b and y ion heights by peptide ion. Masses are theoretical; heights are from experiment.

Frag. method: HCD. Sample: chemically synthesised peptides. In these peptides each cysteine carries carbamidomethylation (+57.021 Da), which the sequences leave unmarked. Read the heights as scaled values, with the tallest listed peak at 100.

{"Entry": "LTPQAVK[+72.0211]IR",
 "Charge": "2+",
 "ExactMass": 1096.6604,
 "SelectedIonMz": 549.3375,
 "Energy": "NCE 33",
 "peak_mz": [175.119,215.139,288.203,294.197,393.745,442.272,488.319,492.795,587.388,658.425,786.483,883.536,984.584],
 "h": [13,11,4,1,2,100,11,2,18,67,34,54,1],
 "ion": ["y1","b2","y2","y4 2+","y6 2+","y7 2+","y3","y8 2+","y4","y5","y6","y7","y8"]}

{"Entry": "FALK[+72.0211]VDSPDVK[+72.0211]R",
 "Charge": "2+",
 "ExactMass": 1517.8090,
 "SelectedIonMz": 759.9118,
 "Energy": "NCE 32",
 "peak_mz": [175.119,219.113,332.197,375.235,474.303,494.259,532.313,589.330,594.317,631.381,650.859,686.378,686.383,746.408,773.415,833.440,888.442,987.511,1187.627,1300.711,1344.705,1371.748],
 "h": [100,49,15,16,15,1,19,3,7,4,2,30,30,1,52,1,83,67,21,5,1,1],
 "ion": ["y1","b2","b3","y2","y3","y8 2+","b4","y4","y9 2+","b5","y10 2+","y11 2+","y5","b6","y6","b7","y7","y8","y9","y10","b11","y11"]}

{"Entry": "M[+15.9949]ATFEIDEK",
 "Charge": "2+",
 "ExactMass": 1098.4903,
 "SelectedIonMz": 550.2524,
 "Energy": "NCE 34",
 "peak_mz": [147.113,219.080,276.155,320.127,391.182,504.266,596.238,633.309,780.377,881.425,952.462],
 "h": [70,100,83,10,56,55,6,63,79,95,33],
 "ion": ["y1","b2","y2","b3","y3","y4","b5","y5","y6","y7","y8"]}

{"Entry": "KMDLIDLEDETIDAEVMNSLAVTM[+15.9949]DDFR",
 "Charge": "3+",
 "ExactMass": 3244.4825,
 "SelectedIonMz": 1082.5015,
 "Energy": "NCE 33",
 "peak_mz": [175.119,322.187,375.170,437.214,488.254,552.241,601.338,652.308,699.277,716.365,766.363,800.324,801.882,899.393,958.491,970.430,1073.518,1081.995,1083.514,1170.546,1202.561,1284.589,1303.609,1415.629,1416.693,1531.720,1602.757,1731.799,1830.868],
 "h": [32,100,11,31,12,17,40,9,17,28,22,84,17,53,34,84,24,8,35,27,32,32,39,36,33,22,12,14,9],
 "ion": ["y1","y2","b3","y3","b4","y4","b5","b11 2+","y5","b6","b13 2+","y6","b14 2+","y7","b8","y8","b9","b19 2+","y9","y10","b10","y11","b11","y12","b12","b13","b14","b15","b16"]}

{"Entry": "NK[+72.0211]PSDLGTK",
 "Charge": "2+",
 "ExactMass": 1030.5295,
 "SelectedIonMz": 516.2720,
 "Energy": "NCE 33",
 "peak_mz": [147.113,248.160,305.182,315.166,359.193,412.219,418.266,459.251,499.251,533.293,614.278,620.325,717.378,917.494],
 "h": [5,2,8,33,5,1,14,4,1,4,1,8,100,1],
 "ion": ["y1","y2","y3","b2","y7 2+","b3","y4","y8 2+","b4","y5","b5","y6","y7","y8"]}

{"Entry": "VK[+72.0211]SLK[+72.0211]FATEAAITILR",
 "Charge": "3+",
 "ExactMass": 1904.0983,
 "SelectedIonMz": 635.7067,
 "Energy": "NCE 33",
 "peak_mz": [175.119,288.203,300.192,350.716,387.224,401.287,424.250,459.768,500.308,502.335,510.292,574.814,615.419,686.456,700.424,757.493,847.492,886.536,918.529,987.583,1058.620,1205.689],
 "h": [36,16,34,32,17,18,17,12,17,68,16,6,74,89,54,100,17,57,9,55,12,5],
 "ion": ["y1","y2","b2","b5 2+","b3","y3","b6 2+","b7 2+","b4","y4","b8 2+","b9 2+","y5","y6","b5","y7","b6","y8","b7","y9","y10","y11"]}